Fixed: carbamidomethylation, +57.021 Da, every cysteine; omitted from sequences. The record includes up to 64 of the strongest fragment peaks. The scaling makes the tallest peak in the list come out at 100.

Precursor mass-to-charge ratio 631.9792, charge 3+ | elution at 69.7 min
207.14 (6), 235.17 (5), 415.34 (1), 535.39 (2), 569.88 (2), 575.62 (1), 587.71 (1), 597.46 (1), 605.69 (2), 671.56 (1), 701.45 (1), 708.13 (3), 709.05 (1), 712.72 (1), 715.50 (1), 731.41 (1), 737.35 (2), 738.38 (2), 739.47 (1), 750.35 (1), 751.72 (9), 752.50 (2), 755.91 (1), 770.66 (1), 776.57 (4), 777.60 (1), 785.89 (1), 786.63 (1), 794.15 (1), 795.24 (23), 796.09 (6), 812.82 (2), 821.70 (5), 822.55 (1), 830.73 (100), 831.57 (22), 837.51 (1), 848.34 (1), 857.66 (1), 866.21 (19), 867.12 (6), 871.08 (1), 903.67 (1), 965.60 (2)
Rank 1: YAASSYLSLTSSDWKSK (99%)
PTMs: none | Elemental formula: C85H128N20O29 | Error: +0.1 ppm | Cleavages seen: 5 of 16 | Order not shown by the fragments: Y6-K17
Identified fragments: {"a2": 207.14, "b2": 235.17, "y12^2": 708.13, "y13^2": 751.72, "y14^2": 795.24, "y15^2 or b15^2": 830.73, "y16^2": 866.21}

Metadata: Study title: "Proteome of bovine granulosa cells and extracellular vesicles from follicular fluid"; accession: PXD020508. Material from Bos taurus was analysed. Sample details: material: follicular fluid extracellular vesicles; setting: small antral follicles 3-6 mm; extract: SDS-PAGE 10 bands, in-gel trypsin digest. Cleavage enzyme: trypsin. Spectra were acquired on LTQ Orbitrap Velos. Expect fragment mass errors of up to 0.5 m/z.